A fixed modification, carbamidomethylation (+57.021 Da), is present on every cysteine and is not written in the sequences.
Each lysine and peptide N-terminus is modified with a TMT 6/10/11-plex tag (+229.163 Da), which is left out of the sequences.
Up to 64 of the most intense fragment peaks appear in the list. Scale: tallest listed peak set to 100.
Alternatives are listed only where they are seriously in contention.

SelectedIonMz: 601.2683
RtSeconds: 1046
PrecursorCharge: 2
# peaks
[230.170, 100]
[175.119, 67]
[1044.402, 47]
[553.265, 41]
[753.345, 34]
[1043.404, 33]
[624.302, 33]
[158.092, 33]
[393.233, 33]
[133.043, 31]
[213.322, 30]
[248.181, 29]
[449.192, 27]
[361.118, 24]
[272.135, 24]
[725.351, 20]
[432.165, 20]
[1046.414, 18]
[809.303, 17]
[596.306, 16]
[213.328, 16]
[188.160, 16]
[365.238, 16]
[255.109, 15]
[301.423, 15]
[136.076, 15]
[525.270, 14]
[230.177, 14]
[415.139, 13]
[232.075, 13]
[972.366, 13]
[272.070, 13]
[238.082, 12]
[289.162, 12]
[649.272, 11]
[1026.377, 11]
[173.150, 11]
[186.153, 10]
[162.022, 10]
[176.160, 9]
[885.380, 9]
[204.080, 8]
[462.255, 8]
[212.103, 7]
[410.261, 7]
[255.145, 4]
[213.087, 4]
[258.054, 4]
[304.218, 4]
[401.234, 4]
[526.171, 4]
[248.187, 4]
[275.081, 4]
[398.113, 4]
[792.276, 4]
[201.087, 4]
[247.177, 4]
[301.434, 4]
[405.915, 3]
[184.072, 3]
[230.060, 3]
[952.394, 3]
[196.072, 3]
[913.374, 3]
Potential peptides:
1) YCAECNR: 99%
Chemical formula: C45[13C]4H77N14[15N]O16S2; Theoretical neutral mass: 1200.5219 Da; Precursor mass error: +0.1 ppm; Explained intensity: 60%; Bonds covered: 6 of 6; From protein: DnaJ homolog subfamily C member 14 (Dnajc14, Q921R4); Precursor neutral mass: 1200.522 Da
Marked peaks:
imm. C(cam) 133.043
imm. Y 136.076
y1-NH3 158.092
y1 175.119
internal AE 201.087
internal CA-CO 204.080
tag ion 230.170
internal CA 232.075
y2-NH3 272.135
internal CN 275.081
y2 289.162
internal CAE 361.118
a1 365.238
b1 393.233
y3-NH3 432.165
y3 449.192
a2 525.270
b2 553.265
a3 596.306
b3 624.302
y5 649.272
a4 725.351
b4 753.345
y6-NH3 792.276
y6 809.303
a5 885.380
b5 913.374

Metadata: In terms of species, the sample is from Mus musculus. Conditions of this sample: run type: fraction series; material: hippocampus; time: 12 months of age; extract: RIPA-insoluble fraction (8 M urea, 2% SDS); tmt mix: wild type and N40K transgenic; fraction: 28. Proteins were digested with trypsin. Which instrument and fragmentation? Q Exactive HF and HCD.